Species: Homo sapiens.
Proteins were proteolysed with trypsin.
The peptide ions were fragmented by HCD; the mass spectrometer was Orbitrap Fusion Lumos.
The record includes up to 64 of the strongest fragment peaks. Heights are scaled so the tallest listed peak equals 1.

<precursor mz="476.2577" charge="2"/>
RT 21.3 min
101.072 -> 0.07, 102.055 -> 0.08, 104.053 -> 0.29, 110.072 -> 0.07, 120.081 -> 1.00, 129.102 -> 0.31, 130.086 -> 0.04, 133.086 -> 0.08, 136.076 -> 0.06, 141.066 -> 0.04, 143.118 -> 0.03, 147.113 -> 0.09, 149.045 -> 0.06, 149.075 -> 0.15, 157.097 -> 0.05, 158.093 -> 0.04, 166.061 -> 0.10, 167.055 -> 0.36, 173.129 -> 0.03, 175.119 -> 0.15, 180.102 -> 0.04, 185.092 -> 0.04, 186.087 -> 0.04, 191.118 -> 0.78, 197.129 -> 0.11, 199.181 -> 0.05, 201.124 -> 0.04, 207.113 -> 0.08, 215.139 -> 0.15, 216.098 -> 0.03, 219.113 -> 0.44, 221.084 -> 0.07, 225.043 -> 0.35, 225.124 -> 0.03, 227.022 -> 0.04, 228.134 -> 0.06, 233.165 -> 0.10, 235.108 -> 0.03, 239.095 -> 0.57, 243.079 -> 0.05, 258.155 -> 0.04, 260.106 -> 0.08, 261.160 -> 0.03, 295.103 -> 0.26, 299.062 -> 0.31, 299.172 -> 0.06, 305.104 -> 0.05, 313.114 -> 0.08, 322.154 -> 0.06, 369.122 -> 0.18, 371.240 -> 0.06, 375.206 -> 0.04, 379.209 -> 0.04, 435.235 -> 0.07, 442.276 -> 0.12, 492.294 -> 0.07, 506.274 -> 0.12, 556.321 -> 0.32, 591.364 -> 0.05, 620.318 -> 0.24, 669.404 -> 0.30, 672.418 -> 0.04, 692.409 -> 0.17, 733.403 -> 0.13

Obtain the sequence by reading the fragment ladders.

Precursor: m/z 476.2577; charge: 2+; neutral mass: 950.501 Da.

y series, C-terminal residue first, counted from water plus a proton (19.018):
y1 175.119: +156.101 = R
y2 322.154: +147.035 = M(+15.99)
y3 435.235: +113.081 = L/I
y4 506.274: +71.039 = A
y5 620.318: +114.044 = N
y6 733.403: +113.085 = L/I
Taking the last y ion from MH+ leaves 218.11 = possibly A + F (order not shown)

These steps get as far as (218.11 Da)LNALM[+15.9949]R, leaving the gaps open. Read L as L or I.

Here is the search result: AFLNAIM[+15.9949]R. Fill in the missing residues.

218.11: AF, 218.106 by calculation
Total: 950.501 Da calculated, 950.501 Da from the precursor.

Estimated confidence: very high, 99%
Identified fragments: 175.119 is y1 | 322.154 is y2 | 435.235 is y3 | 506.274 is y4 | 620.318 is y5 | 733.403 is y6 | 219.113 is b2 | 158.093 is y1-NH3 | 258.155 is y2-CH4SO | 371.240 is y3-CH4SO | 442.276 is y4-CH4SO | 556.321 is y5-CH4SO | 669.404 is y6-CH4SO | 191.118 is a2 | 299.172 is LNA internal | 375.206 is FLN internal | 104.053 is imm(M) | 120.081 is imm(F)